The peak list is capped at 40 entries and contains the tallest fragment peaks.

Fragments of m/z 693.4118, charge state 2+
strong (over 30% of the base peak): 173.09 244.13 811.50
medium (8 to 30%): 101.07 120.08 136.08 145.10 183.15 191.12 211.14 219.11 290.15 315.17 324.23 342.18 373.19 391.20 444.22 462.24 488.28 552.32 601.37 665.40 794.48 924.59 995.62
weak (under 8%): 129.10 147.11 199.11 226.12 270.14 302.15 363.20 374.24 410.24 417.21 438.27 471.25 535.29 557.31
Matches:
#1 TAAFALPIINNLK: almost certain, 99%
Calculated mass: 1384.8078 Da
Share of listed intensity explained: 90%
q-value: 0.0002
Source protein: DEAD-box ATP-dependent RNA helicase RhpA (rhpA, O25029)
Species: Helicobacter pylori
Order taken from the database: T1-A2, P7-I8, N11-L12
Peak assignments:
120.08 → immonium F
129.10 → y1-H2O
145.10 → a2
147.11 → y1
173.09 → b2
183.15 → internal LP-CO
191.12 → internal AF-CO
211.14 → internal LP
219.11 → internal AF
226.12 → b3-H2O
244.13 → b3
290.15 → internal AAF
324.23 → internal LPI
342.18 → internal INN
363.20 → a4
373.19 → b4-H2O
374.24 → y3
391.20 → b4
438.27 → internal PIIN
444.22 → b5-H2O
462.24 → b5
471.25 → y4-NH3
488.28 → y4
552.32 → internal PIINN
557.31 → b6-H2O
601.37 → y5
665.40 → internal PIINNL
794.48 → y7-NH3
811.50 → y7
924.59 → y8
995.62 → y9

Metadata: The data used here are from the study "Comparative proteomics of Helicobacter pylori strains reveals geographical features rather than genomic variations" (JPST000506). Proteolysis: trypsin.